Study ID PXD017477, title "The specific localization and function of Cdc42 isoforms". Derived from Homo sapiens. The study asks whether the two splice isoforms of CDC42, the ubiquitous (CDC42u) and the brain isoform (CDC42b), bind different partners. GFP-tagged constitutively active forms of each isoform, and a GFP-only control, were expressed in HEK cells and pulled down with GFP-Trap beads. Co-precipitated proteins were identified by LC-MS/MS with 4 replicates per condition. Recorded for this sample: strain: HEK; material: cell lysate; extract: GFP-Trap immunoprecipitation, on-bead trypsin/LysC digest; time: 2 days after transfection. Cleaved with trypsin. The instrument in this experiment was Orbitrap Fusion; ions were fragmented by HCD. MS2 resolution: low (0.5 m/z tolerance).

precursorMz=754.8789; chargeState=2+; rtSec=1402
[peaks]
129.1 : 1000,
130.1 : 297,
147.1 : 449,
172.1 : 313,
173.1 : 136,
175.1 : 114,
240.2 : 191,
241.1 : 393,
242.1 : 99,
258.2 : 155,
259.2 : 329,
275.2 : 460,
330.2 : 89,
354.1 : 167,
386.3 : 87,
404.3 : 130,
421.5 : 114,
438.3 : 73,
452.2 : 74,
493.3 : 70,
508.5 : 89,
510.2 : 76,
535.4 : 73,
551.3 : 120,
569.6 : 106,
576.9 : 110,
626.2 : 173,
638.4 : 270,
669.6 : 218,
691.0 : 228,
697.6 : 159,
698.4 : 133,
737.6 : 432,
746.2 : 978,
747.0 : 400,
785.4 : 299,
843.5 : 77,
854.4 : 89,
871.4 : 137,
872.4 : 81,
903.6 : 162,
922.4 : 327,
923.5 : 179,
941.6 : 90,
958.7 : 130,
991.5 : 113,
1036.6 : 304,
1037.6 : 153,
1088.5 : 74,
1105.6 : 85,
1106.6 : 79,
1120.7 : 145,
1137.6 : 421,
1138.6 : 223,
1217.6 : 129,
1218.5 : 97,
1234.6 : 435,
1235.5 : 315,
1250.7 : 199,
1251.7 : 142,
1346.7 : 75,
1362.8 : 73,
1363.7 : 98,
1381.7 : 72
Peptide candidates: {"NGSLTNHFSFEKK": 0.99}
PTMs: none | Theoretical neutral mass: 1507.7419 Da | Error: +0.9 ppm | Taxon: Homo sapiens | Neutral mass: 1507.743 Da
Identified fragments: 129.1 (y_1-H2O); 746.2 (p-H2O^2); 275.2 (y_2); 147.1 (y_1); 1234.6 (b_11); 1137.6 (y_9); 241.1 (b_3-H2O); 259.2 (b_3); 922.4 (y_7); 1235.5 (b_11 13C); 172.1 (b_2); 1036.6 (y_8); 785.4 (y_6); 638.4 (y_5); 1138.6 (y_9 13C); 669.6 (y_11^2); 1250.7 (y_10); 923.5 (y_7 13C); 626.2 (y_10^2); 354.1 (b_4-H2O); 258.2 (y_2-NH3); 1037.6 (y_8 13C); 1251.7 (y_10 13C); 871.4 (b_8); 404.3 (y_3); 1217.6 (b_11-NH3); 551.3 (y_4); 569.6 (y_9^2); 1218.5 (b_11-NH3 13C); 854.4 (b_8-NH3); 386.3 (y_3-H2O); 1105.6 (b_10); 872.4 (b_8 13C); 843.5 (a_8); 1088.5 (b_10-NH3); 1362.8 (b_12)